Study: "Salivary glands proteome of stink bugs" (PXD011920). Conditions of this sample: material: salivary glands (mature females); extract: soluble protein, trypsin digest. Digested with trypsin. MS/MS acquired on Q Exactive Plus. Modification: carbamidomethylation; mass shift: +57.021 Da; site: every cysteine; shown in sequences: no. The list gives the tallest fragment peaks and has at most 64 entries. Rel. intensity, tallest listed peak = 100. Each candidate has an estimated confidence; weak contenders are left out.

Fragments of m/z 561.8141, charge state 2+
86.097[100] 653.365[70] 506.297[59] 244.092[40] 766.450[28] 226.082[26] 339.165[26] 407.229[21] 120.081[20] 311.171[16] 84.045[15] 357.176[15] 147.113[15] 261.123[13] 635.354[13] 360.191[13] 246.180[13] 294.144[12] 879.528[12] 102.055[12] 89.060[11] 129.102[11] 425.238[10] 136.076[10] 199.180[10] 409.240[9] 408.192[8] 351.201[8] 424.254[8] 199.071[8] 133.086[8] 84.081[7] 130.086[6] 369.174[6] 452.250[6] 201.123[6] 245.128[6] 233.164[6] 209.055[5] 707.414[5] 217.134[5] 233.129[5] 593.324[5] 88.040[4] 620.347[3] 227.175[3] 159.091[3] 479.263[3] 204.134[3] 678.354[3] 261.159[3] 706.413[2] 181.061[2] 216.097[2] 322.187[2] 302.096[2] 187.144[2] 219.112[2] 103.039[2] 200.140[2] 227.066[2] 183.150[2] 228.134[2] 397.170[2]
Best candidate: ENLIFPYVK
Assignment confidence: confident
Other candidates: n/a
Bond coverage: 7 of 8
What each peak is: immonium E-18 = 84.05, immonium K-17 = 84.08, immonium L/I = 86.10, a1 = 102.06, immonium F = 120.08, y1-18 = 129.10, y1-17 = 130.09, immonium Y = 136.08, y1 = 147.11, int LI-28 = 199.18, int NL-28 = 200.14, a2 = 216.10, int FP-28 = 217.13, b2-18 = 226.08, b2-17 = 227.07, int LI = 227.18, int NL = 228.13, int PY-28 = 233.13, int IF-28 = 233.16, b2 = 244.09, int FP = 245.13, y2 = 246.18, int PY = 261.12, int IF = 261.16, b3-18 = 339.17, b3 = 357.18, int PYV = 360.19, int FPY = 408.19, y3 = 409.24, b4-18 = 452.25, y4 = 506.30, y5 = 653.37, y6 = 766.45, y7 = 879.53